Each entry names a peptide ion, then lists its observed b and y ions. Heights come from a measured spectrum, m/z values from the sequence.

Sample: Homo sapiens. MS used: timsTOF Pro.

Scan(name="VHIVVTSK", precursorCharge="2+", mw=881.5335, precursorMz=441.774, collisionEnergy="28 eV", ms2=[(237.135, 41, "b2"), (335.193, 100, "y3"), (350.219, 50, "b3"), (434.261, 55, "y4"), (449.287, 76, "b4"), (533.329, 55, "y5"), (548.355, 69, "b5"), (646.413, 78, "y6"), (783.472, 36, "y7")])

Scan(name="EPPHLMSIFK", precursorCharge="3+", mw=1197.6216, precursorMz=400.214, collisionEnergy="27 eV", ms2=[(294.181, 54, "y2"), (438.244, 100, "y7²⁺"), (486.770, 36, "y8²⁺"), (494.297, 28, "y4"), (625.338, 55, "y5"), (738.422, 42, "y6"), (875.481, 51, "y7")])

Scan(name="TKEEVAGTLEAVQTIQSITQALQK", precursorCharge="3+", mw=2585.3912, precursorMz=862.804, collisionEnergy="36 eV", ms2=[(275.171, 60, "y2"), (388.255, 43, "y3"), (508.790, 94, "y9²⁺"), (529.772, 98, "b10²⁺"), (587.304, 16, "b5"), (587.351, 43, "y5"), (614.825, 77, "b12²⁺"), (658.341, 59, "b6"), (678.854, 61, "b13²⁺"), (688.399, 93, "y6"), (715.362, 65, "b7"), (729.378, 78, "b14²⁺"), (785.920, 72, "b15²⁺"), (801.483, 71, "y7"), (816.410, 75, "b8"), (888.515, 58, "y8"), (929.494, 100, "b9"), (950.007, 76, "b18²⁺"), (965.036, 20, "y18²⁺"), (1000.555, 63, "y19²⁺"), (1016.573, 55, "y9"), (1058.536, 48, "b10"), (1064.560, 65, "b20²⁺"), (1129.573, 52, "b11"), (1129.658, 91, "y10"), (1156.621, 64, "b22²⁺"), (1228.642, 18, "b12"), (1230.705, 28, "y11"), (1358.764, 45, "y12")])

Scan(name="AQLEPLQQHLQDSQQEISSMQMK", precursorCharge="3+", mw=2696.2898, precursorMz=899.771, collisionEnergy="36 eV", ms2=[(313.187, 44, "b3"), (442.230, 71, "b4"), (648.800, 97, "y11²⁺"), (701.360, 77, "b12²⁺"), (711.316, 52, "y6"), (808.905, 45, "b14²⁺"), (872.934, 17, "b15²⁺"), (937.456, 69, "b16²⁺"), (953.443, 46, "y8"), (1023.473, 67, "y17²⁺"), (1037.514, 64, "b18²⁺"), (1128.541, 87, "y19²⁺"), (1193.062, 71, "y20²⁺"), (1209.560, 37, "y10"), (1249.604, 100, "y21²⁺")])

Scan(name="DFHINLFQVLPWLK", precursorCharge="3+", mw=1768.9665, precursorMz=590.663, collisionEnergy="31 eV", ms2=[(314.148, 87, "b5²⁺"), (370.690, 100, "b6²⁺"), (400.162, 38, "b3"), (446.276, 64, "y3"), (513.246, 82, "b4"), (543.329, 96, "y4"), (627.289, 51, "b5"), (656.413, 74, "y5"), (740.373, 70, "b6"), (755.481, 100, "y6"), (883.540, 45, "y7"), (887.441, 43, "b7"), (1015.500, 21, "b8"), (1030.608, 58, "y8"), (1114.568, 62, "b9")])

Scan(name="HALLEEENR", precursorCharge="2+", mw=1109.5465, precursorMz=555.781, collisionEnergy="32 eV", ms2=[(209.103, 25, "b2"), (289.162, 26, "y2"), (322.187, 40, "b3"), (418.204, 8, "y3"), (435.271, 12, "b4"), (547.247, 39, "y4"), (564.314, 48, "b5"), (676.290, 29, "y5"), (693.357, 25, "b6"), (789.374, 62, "y6"), (902.458, 100, "y7"), (973.495, 85, "y8")])